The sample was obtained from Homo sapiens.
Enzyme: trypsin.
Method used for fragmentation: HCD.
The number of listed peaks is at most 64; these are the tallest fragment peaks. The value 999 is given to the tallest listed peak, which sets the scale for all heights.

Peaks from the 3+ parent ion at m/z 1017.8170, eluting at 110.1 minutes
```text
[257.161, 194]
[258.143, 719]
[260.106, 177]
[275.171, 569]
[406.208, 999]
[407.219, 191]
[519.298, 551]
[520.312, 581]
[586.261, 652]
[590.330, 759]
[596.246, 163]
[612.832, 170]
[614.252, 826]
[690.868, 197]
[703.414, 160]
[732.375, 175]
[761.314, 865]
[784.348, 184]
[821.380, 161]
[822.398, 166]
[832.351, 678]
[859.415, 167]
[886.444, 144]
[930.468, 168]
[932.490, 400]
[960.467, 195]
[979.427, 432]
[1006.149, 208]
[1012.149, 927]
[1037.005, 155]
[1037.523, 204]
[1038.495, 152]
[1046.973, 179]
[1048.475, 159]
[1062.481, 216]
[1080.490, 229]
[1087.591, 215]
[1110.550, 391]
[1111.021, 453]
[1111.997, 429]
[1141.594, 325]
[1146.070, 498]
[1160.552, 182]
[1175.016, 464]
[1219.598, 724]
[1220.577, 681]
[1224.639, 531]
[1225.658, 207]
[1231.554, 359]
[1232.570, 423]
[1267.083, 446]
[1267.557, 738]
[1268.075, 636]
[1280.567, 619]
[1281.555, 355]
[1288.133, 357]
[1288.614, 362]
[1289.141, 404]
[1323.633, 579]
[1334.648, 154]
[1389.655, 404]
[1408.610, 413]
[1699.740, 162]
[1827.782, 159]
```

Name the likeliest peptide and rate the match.
SSSGSAHFAFTAEQYQQHQQQLALMQK (confidence 99%)

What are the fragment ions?
257.161 y2-H2O+, 258.143 y2-NH3+, 260.106 int MQ, 275.171 y2+, 406.208 y3+, 519.298 y4+, 586.261 a7+, 590.330 y5+, 596.246 b7-H2O+, 612.832 y10++, 614.252 b7+, 703.414 y6+, 732.375 y12-NH3++, 761.314 b8+, 832.351 b9+, 886.444 y14++, 979.427 b10+, 1012.149 p-NH3+++, 1037.005 y17++, 1046.973 b19++, 1062.481 b11-H2O+, 1080.490 b11+, 1087.591 y9+, 1110.550 y18++, 1146.070 y19++, 1175.016 b21++, 1219.598 y20++, 1224.639 y10+, 1231.554 b22++, 1267.083 b23++, 1280.567 b13+, 1288.133 y21++, 1323.633 b24++, 1408.610 b14+, 1699.740 b16+, 1827.782 b17+

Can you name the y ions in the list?
y2, y3, y4, y5, y6, y9, y10, y14, y17, y18, y19, y20 and y21.

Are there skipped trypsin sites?
None.

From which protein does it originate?
Enhancer of polycomb homolog 1 (EPC1, Q9H2F5), residues 574 to 600.

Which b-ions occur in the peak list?
b7, b8, b9, b10, b11, b13, b14, b16, b17, b19, b21, b22, b23 and b24.